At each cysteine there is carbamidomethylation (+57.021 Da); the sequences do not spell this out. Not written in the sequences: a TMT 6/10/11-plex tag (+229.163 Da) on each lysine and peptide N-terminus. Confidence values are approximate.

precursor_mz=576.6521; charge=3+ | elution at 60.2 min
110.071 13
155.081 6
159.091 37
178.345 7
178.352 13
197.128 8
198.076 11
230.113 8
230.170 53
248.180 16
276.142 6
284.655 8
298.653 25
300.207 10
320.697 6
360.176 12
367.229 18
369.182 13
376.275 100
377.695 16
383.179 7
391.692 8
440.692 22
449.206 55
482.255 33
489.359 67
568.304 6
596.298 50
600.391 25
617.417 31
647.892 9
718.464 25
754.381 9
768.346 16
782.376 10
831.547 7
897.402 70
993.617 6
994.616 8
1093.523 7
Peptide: HDNWDLTQLK
Match confidence: firm
Elemental formula: C72[13C]8H124N18[15N]2O22
Monoisotopic mass: 1726.9408 Da
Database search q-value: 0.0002
Protein match: Serum paraoxonase/lactonase 3 (PON3, Q15166)
Neutral mass: 1726.934 Da
Order not shown by the fragments: none
Annotation: 110.071 -> Imm-H, 159.091 -> Imm-W, 230.113 -> int. TQ, 230.170 -> cleaved tag, 298.653 -> b3++, 367.229 -> b1+, 376.275 -> y1+, 383.179 -> b4-NH3++, 391.692 -> b4++, 440.692 -> b5-NH3++, 449.206 -> b5++, 482.255 -> b2+, 489.359 -> y2+, 568.304 -> a3+, 596.298 -> b3+, 600.391 -> y3-NH3+, 617.417 -> y3+, 718.464 -> y4+, 754.381 -> a4+, 782.376 -> b4+, 831.547 -> y5+, 897.402 -> b5+, 1093.523 -> b7-H2O+

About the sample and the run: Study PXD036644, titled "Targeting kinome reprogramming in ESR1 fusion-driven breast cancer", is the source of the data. Species in the dataset: Homo sapiens and Mus musculus. Recorded for this sample: material: patient-derived xenograft tumor; clinical group: ER-positive breast cancer; fraction: 05. The enzyme used for digestion was trypsin. Instrument = LTQ Orbitrap; fragmentation = HCD.